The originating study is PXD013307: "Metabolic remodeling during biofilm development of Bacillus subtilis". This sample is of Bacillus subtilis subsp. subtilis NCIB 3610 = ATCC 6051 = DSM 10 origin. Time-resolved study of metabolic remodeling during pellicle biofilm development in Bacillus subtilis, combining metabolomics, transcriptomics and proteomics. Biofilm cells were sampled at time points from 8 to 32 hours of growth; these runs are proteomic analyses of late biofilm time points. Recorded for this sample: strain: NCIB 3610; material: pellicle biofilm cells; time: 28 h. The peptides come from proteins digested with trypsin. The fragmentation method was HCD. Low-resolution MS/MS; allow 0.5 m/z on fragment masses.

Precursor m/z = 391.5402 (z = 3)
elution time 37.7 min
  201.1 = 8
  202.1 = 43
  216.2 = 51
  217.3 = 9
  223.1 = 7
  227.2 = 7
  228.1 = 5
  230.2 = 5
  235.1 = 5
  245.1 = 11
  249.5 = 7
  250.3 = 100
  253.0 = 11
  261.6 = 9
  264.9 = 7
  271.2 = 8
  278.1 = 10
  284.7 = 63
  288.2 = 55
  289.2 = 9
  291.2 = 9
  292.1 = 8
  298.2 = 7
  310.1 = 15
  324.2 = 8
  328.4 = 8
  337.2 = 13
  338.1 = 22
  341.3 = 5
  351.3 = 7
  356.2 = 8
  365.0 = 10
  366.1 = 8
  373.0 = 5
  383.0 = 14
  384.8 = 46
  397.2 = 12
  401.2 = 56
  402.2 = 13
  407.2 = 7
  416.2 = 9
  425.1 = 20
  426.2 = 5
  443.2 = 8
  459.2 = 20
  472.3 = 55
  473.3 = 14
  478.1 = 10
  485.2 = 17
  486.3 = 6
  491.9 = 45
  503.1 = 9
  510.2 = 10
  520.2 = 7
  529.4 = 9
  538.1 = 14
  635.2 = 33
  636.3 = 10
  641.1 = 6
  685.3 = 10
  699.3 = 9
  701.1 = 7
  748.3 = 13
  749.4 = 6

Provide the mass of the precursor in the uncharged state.
1171.599 Da. Working: subtract the proton mass 1.00728 from the m/z, then multiply by 3.

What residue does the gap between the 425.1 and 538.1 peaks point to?
That is a gap of 113.0, so it matches leucine or isoleucine (L/I) (residue mass 113.1).

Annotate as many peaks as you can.
288.2 y2 +LR, 401.2 y3 +L, 472.3 y4 +A, 635.2 y5 +Y, 748.3 y6 +I, 529.4 y9 2+ +GDH, 425.1 b4, 538.1 b5 +I, 701.1 b6 +Y, 351.3 b6 2+, 443.2 y7 2+ or b8 2+, 402.2 y3 M+1, 426.2 b4 M+1, 473.3 y4 M+1, 636.3 y5 M+1, 749.4 y6 M+1

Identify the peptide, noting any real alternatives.
DGDHIYALLR
Reliability: confident

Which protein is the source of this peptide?
Polyketide synthase PksJ (pksJ, P40806), residues 2013 to 2022.

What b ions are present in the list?
b4, b5 and b6.

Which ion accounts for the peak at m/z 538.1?
The peak at m/z 538.1 is b5: the first 5 residues (DGDHI), charge 1+.